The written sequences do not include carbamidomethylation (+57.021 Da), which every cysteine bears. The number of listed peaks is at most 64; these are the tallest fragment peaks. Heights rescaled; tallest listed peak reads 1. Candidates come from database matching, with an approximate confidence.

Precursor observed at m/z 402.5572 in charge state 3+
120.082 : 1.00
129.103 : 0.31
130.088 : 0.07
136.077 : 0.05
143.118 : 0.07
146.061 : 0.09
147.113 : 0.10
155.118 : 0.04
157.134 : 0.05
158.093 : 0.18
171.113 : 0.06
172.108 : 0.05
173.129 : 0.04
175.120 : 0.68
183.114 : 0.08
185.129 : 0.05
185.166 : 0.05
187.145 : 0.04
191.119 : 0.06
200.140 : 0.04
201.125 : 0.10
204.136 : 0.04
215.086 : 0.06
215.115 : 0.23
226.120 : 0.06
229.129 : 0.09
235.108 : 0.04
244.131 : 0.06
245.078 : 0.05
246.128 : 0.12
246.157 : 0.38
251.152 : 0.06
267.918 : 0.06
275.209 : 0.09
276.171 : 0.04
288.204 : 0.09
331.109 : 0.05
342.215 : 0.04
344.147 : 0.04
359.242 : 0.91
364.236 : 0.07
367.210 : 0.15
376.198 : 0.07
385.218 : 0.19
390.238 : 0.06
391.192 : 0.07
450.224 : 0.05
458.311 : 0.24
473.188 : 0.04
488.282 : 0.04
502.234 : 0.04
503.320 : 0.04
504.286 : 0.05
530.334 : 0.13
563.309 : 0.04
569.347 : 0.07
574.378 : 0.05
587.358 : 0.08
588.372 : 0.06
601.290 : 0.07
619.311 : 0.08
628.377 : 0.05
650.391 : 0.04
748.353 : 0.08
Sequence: FKDLDEVIAR, probability 99%
Formula: C54H88N14O17; Mass error: +3.8 ppm; Matched intensity: 56%; Backbone bonds with an ion: 7 of 9; Neutral mass: 1204.650 Da; Order not shown by the fragments: F1-K2, D3-L4
Fragment assignments:
Imm-F: 120.082
internal IA-28: 157.134
y1-17: 158.093
y1: 175.120
internal IA: 185.129
y2-17: 229.129
b4-17^2: 244.131
internal DE: 245.078
y2: 246.157
b2: 276.171
y3-17: 342.215
internal DLD: 344.147
y3: 359.242
y4: 458.311
internal DLDE: 473.188
b4: 504.286
y5-18: 569.347
y5: 587.358
b5: 619.311
b6: 748.353

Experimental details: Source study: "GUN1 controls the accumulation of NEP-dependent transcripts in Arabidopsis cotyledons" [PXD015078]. The biological material was derived from Arabidopsis thaliana. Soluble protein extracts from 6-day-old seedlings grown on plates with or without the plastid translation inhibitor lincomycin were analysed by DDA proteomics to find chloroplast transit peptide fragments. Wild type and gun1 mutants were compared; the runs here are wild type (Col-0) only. Sample conditions: strain: Col-0; genotype: wild type; material: seedlings (cotyledons); treatment: none (no lincomycin); time: 6 days after sowing; extract: soluble protein fraction. Proteolysis: trypsin. MS used: Q Exactive.